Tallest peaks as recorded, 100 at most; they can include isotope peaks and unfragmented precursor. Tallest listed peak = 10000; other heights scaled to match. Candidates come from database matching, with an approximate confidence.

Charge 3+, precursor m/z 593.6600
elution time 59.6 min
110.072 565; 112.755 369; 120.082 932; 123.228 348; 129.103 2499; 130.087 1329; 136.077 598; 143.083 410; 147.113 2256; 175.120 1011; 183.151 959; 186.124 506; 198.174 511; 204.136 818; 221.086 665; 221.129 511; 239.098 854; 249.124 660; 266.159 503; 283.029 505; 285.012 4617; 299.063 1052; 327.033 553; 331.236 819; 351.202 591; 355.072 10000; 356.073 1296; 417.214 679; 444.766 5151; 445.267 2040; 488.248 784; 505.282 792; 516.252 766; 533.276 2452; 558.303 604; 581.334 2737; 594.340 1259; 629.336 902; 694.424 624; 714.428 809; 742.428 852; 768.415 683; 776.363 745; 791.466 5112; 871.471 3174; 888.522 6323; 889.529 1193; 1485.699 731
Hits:
1. FTGNIMQVPPLYSALK, 99%
Mods: none
Elemental formula: C83H131N19O22S
Theoretical neutral mass: 1777.9437 Da
Mass error: +8.1 ppm
Source protein: Pseudouridylate synthase TRUB1 (TRUB1, Q8WWH5)
Protein positions: 189-204
Species: Homo sapiens
Fragment ions:
m/z 120.08: immonium F
m/z 129.10: y1-18
m/z 130.09: y1-17
m/z 136.08: immonium Y
m/z 147.11: y1
m/z 221.13: a2
m/z 249.12: b2
m/z 331.24: y3
m/z 444.77: y8(2+)
m/z 445.27: y8(2+) M+1
m/z 505.28: a5
m/z 516.25: b5-17
m/z 533.28: b5
m/z 581.33: y5
m/z 629.34: internal-PPLYSA
m/z 694.42: y6
m/z 791.47: y7
m/z 888.52: y8
m/z 889.53: y8 M+1

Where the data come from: The sample derives from Homo sapiens. Protease for the digest: trypsin. Dissociation method: HCD.